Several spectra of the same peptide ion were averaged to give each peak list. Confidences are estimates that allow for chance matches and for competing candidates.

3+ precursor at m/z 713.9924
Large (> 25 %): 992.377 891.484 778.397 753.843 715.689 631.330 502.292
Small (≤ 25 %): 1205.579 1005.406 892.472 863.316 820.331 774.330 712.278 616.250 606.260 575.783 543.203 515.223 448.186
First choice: SIC[Carbamidomethyl]SWWDGPC[Carbamidomethyl]LFEVLDR
Estimated confidence: 99%
Runners-up: n/a
Explained intensity: 69%
Bonds covered: 8 of 16
Stretches of unproven order: S1-W5, P9-C10, V14-R17
Fragment ions: y4 at 502.292, y5 +E at 631.330, y6 +F at 778.397, y7 +L at 891.484, y10 +GPC[Carbamidomethyl] at 1205.579, y12^2 +WD at 753.843, b6 at 820.331, b8 +DG at 992.377, b5-H2O at 616.250

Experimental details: Biological source: Zea mays. The method of fragmentation was CID.